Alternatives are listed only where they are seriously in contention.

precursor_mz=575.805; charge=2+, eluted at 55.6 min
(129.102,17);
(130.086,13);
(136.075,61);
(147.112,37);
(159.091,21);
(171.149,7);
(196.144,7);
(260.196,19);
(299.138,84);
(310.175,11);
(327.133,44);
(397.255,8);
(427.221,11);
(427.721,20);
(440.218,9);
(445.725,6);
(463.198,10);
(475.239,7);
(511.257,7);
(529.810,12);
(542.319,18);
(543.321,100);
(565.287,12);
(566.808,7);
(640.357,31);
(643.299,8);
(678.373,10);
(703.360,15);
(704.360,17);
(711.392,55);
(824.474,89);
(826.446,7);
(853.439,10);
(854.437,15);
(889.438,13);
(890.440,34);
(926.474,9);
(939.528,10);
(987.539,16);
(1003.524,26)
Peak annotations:
- 147.112: y1 +K
- 260.196: y2 +I
- 397.255: y3 +H
- 640.357: y5 +GW
- 711.392: y6 +A
- 824.474: y7 +L
- 987.539: y8 +Y
- 327.133: b2 +YY
- 440.218: b3 +L
- 511.257: b4 +A
- 129.102: y1-H2O
- 130.086: y1-NH3
- 299.138: a2
- 136.075: immonium Y
- 159.091: immonium W
Likeliest peptide: YYLAGWHIK
Posterior probability: 99%
Competing matches: none
Modifications: none | Chemical formula: C58H79N13O12 | Backbone bonds with an ion: 7 of 8

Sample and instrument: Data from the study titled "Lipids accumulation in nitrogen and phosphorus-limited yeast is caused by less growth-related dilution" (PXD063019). Organisms in this study: Yarrowia lipolytica and Rhodotorula toruloides. Recorded for this sample: strain: IFO0880; material: cells; method: label-free data-dependent acquisition, Orbitrap Fusion Lumos. The protein sample was treated with trypsin for digestion. Fragmentation = HCD.